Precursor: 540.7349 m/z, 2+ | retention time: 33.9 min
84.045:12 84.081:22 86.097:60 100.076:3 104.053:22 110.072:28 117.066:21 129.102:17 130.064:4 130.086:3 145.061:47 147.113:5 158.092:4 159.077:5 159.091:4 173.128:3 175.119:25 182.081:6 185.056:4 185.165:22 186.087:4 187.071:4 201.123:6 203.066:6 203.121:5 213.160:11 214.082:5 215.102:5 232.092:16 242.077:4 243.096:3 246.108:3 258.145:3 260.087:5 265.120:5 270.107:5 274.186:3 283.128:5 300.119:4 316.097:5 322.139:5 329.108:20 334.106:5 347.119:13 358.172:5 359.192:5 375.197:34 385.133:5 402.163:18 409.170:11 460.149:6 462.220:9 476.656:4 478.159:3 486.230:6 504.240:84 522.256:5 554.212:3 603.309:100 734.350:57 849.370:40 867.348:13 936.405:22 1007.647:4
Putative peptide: SGSDMVEAER [very strong]
Precursor error: -0.1 ppm; From protein: Complement C3 (C3, Q2UVX4); Species: Bos taurus
Peak identities:
* 175.119 = y1 +R
* 375.197 = y3 +AE
* 504.240 = y4 +E
* 603.309 = y5 +V
* 734.350 = y6 +M
* 849.370 = y7 +D
* 936.405 = y8 +S
* 145.061 = b2 +SG
* 232.092 = b3 +S
* 347.119 = b4 +D
* 478.159 = b5 +M
* 158.092 = y1-NH3
* 358.172 = y3-NH3
* 486.230 = y4-H2O
* 214.082 = b3-H2O
* 329.108 = b4-H2O
* 460.149 = b5-H2O
* 117.066 = a2
* 185.056 = internal SD-H2O
* 203.066 = internal SD
* 242.077 = internal GSD-H2O
* 260.087 = internal GSD
* 316.097 = internal SDM-H2O
* 334.106 = internal SDM
* 84.045 = E-H2O immonium
* 104.053 = M immonium

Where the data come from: The peptides come from proteins digested with trypsin. The spectra were recorded on Q Exactive Plus.